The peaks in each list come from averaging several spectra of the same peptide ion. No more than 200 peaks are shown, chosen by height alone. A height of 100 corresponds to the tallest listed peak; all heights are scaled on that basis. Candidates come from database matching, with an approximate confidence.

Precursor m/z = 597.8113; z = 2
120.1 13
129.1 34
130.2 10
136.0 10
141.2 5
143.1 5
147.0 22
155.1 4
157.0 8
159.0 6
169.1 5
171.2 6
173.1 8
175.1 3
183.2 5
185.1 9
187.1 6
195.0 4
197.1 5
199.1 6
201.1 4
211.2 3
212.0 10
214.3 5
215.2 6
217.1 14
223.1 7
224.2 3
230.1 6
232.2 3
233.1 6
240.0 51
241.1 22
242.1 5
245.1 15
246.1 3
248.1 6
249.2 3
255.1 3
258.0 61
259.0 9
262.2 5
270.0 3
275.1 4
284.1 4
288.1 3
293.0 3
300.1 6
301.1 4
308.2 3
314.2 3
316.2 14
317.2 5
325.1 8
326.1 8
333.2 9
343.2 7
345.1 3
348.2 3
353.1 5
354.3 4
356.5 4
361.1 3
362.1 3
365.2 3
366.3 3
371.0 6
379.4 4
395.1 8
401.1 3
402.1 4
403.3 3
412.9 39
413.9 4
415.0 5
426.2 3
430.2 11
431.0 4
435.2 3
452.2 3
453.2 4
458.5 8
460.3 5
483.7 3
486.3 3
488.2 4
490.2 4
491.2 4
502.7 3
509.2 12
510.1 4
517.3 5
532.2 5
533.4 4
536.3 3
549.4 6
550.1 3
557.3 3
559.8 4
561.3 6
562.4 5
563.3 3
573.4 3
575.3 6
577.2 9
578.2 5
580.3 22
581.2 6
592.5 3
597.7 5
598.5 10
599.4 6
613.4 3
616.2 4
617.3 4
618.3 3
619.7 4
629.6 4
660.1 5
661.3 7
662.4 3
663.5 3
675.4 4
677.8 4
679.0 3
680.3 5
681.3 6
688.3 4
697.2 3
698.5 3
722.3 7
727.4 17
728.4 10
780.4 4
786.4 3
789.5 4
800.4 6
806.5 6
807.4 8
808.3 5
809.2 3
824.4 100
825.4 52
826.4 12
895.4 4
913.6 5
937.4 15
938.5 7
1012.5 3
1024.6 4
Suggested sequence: EQIPFANFTK, probability 0.99
Modifications: none
Cleavages seen: 8 of 9
Stretches of unproven order: E1-Q2
Explained peaks: y7 = 824.4; b2 = 258.0; y7 iso1 = 825.4; b2-H2O = 240.0; y7^2 = 412.9; y1-H2O = 129.1; y1 = 147.0; y5 = 580.3; y6 = 727.4; y8 = 937.4; imm. F = 120.1; y4 = 509.2; y6 iso1 = 728.4; y7-NH3 = 807.4; y3 = 395.1; y8 iso1 = 938.5; b3 = 371.0; y5 iso1 = 581.2; y2 = 248.1; b7 = 800.4; b3-H2O = 353.1; y7-NH3 iso1 = 808.3; y4 iso1 = 510.1

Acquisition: The origin of the sample is Zea mays. The method of fragmentation was HCD. Low-resolution MS/MS; allow 0.5 m/z on fragment masses.